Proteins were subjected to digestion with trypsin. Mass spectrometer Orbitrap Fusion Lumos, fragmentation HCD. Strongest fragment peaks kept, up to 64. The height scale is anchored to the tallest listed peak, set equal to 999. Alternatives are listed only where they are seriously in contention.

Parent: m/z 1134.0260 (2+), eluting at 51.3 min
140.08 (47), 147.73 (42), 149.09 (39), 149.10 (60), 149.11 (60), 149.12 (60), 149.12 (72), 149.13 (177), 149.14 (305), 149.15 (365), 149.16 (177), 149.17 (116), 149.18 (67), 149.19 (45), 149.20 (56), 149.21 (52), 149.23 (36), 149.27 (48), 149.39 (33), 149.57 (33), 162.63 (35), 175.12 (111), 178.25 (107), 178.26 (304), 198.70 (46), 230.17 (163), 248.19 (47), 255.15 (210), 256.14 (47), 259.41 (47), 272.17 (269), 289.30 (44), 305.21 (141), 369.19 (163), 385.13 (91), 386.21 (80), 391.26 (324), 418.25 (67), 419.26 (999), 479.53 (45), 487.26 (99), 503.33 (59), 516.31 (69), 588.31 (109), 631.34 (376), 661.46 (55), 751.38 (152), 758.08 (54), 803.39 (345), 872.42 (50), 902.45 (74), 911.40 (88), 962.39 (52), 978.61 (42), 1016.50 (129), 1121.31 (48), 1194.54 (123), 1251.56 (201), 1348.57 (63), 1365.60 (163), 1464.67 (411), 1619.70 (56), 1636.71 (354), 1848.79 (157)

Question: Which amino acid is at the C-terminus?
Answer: The residue is arginine (R).

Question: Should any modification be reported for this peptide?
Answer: Yes, as follows: a TMTpro tag on the N-terminus and carbamidomethylation on C11.

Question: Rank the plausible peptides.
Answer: [TMTpro]-NPDGDVNGPWC[Carbamidomethyl]YTTNPR
Certainty: 99%
Not ruled out: -

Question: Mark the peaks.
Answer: 175.12 is y1, 272.17 is y2, 386.21 is y3, 487.26 is y4, 588.31 is y5, 751.38 is y6, 911.40 is y7, 1194.54 is y9, 1251.56 is y10, 1365.60 is y11, 1464.67 is y12, 1636.71 is y14, 1848.79 is y16, 419.26 is b1, 516.31 is b2, 631.34 is b3, 803.39 is b5, 902.45 is b6, 1016.50 is b7, 255.15 is y2-NH3, 369.19 is y3-NH3, 1348.57 is y11-NH3, 1619.70 is y14-NH3, 391.26 is a1, 385.13 is internal PDGD, 305.21 is tag ion

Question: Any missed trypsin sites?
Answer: No missed sites.

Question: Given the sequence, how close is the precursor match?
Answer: The calculated m/z is 1134.0272, so the error is -1.0 ppm.

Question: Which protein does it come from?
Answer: Plasminogen (Plg, P20918), residues 533 to 549.

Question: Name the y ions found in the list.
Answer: y1, y2, y3, y4, y5, y6, y7, y9, y10, y11, y12, y14 and y16.